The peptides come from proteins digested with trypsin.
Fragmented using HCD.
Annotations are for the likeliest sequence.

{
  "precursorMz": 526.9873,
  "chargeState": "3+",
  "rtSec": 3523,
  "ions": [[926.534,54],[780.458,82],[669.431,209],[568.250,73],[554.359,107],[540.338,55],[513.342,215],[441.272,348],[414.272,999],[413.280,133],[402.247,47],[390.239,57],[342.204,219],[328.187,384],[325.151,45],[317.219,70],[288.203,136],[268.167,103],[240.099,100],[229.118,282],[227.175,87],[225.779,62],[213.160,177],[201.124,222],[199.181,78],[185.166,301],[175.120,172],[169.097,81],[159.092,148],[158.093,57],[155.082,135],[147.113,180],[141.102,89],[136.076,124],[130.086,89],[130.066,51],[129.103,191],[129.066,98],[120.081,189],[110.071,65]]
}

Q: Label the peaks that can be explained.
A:
- 147.113: y1+ +K
- 317.219: y3+ +GI
- 414.272: y4+ +P
- 513.342: y5+ +V
- 669.431: y7+ +GV
- 926.534: y9+ +EQ
- 213.160: b2+ +IV
- 328.187: b3+ +D
- 441.272: b4+ +I
- 554.359: b5+ +L
- 129.103: y1-H2O+
- 130.086: y1-NH3+
- 780.458: y8-NH3+
- 185.166: a2+
- 413.280: a4+
- 155.082: int PG
- 199.181: int IL-CO
- 201.124: int DI-CO
- 227.175: int IL
- 229.118: int DI
- 268.167: int PGI
- 342.204: int DIL

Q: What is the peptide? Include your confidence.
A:
1) IVDILVEQGVVPGIK 0.99

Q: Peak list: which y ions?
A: y1, y3, y4, y5, y7 and y9.

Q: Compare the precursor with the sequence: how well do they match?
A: Calculated m/z 526.9870 implies an error of +0.5 ppm.

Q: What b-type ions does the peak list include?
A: b2, b3, b4 and b5.